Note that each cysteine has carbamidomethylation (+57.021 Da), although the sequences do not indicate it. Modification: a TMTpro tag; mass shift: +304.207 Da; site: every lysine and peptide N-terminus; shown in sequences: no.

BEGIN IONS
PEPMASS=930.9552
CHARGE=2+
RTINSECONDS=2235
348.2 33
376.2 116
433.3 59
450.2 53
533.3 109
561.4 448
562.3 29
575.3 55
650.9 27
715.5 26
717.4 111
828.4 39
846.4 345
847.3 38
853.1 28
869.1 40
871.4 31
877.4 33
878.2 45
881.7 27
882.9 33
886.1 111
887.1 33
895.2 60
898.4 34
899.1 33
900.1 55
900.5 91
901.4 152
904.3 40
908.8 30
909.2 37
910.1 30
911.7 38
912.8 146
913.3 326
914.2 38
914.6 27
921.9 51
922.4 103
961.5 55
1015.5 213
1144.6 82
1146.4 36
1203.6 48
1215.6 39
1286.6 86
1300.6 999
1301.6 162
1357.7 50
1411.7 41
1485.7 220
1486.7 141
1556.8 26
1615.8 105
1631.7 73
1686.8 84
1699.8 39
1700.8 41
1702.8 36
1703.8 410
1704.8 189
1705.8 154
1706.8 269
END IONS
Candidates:
- AGQPGGQDEAAAEEAR (0.99)
Modified residues: only the fixed ones
Elemental formula: C69[13C]7H122N22[15N]2O30
Calculated mass: 1859.8934 Da
Mass error: +1.3 ppm
Backbone bonds with an ion: 13 of 15
Source protein: Orf21, putative lipoprotein (KY5_7654c, A0A291QM97)
Position in protein: 223-238
Organism: Streptomyces formicae
Precursor neutral mass: 1859.896 Da
Order not fixed by the main ion series: G6-Q7
Interpreted peaks:
1300.6	y13
561.4	b3
846.4	y8
1485.7	y15
1015.5	b8
1301.6	y13 M+1
376.2	b1
717.4	y7
533.3	a3
1615.8	b14
900.5	b7
1286.6	b11
1686.8	b15
1144.6	b9
433.3	b2
961.5	y9
575.3	y5
1357.7	b12
1203.6	y12
1411.7	y14-NH3
1215.6	b10
828.4	y8-H2O
847.3	y8 M+1
1146.4	y11
348.2	a1
562.3	b3 M+1
650.9	y13++
715.5	b5

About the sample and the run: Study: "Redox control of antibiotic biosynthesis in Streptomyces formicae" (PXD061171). Species: Streptomyces formicae. Sample conditions: material: whole-cell biomass; medium: SFM agar; time: 5 days growth. Protease used: trypsin. Data were collected with CID fragmentation on Orbitrap Eclipse. Expect fragment mass errors of up to 0.5 m/z.